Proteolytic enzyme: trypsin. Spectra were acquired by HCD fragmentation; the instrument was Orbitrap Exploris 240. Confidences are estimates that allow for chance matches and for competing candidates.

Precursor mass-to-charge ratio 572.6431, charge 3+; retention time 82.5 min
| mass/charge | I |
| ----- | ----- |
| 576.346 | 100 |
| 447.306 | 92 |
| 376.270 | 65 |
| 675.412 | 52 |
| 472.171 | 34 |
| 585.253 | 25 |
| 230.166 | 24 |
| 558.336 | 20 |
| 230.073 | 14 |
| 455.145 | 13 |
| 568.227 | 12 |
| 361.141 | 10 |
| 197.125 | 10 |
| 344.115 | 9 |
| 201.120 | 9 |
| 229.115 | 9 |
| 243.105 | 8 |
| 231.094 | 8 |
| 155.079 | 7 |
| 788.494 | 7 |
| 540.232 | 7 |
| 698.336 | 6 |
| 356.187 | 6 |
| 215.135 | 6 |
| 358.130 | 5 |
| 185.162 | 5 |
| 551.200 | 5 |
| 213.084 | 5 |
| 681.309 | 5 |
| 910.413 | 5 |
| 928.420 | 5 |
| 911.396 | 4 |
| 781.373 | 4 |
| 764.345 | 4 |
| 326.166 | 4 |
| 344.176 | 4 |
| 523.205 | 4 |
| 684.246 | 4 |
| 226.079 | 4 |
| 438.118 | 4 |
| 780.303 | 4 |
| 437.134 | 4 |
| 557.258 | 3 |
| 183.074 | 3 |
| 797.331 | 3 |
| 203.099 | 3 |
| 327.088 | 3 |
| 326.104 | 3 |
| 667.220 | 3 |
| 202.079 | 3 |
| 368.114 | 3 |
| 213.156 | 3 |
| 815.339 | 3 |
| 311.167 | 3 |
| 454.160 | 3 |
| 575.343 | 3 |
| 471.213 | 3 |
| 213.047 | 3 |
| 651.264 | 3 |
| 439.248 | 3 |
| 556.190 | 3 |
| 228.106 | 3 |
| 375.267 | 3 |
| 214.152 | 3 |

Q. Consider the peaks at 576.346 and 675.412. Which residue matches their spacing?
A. A difference of 99.066 is observed; it matches valine (V), residue mass 99.068.

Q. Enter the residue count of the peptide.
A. The peptide is 13 residues long.

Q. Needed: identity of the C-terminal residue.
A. It is lysine (K).

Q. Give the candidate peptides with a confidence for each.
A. NDNQILTEIVEAK[TMT6plex]
Confidence: confident, 99%

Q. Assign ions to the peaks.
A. int IV-28 at 185.162 | int LT-18 at 197.125 | int VE-28 at 201.120 | a2 at 202.079 | int TE-28 at 203.099 | b2-17 at 213.047 | int TE-18 at 213.084 | int IV at 213.156 | int LT at 215.135 | int VE at 229.115 | b2 at 230.073 | cleaved tag at 230.166 | int TE at 231.094 | int NQ at 243.105 | b3-18 at 326.104 | int LTE-18 at 326.166 | b3-17 at 327.088 | b3 at 344.115 | int LTE at 344.176 | int NQI at 356.187 | int DNQ at 358.130 | y1 at 376.270 | y2 at 447.306 | b4-18 at 454.160 | b4-17 at 455.145 | int DNQI at 471.213 | b4 at 472.171 | a5 at 557.258 | y3-18 at 558.336 | b5-17 at 568.227 | y3 at 576.346 | b5 at 585.253 | y4 at 675.412 | b6-17 at 681.309 | b6 at 698.336 | b7-18 at 781.373 | y5 at 788.494 | b8-18 at 910.413 | b8-17 at 911.396 | b8 at 928.420

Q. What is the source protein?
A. Protein O-GlcNAcase (Oga, Q9EQQ9), residues 479 to 491.

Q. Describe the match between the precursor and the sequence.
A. The mass error is -13.4 ppm, as the calculated m/z is 572.6507.

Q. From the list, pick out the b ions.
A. b2, b3, b4, b5, b6 and b8.

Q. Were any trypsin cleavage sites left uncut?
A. No.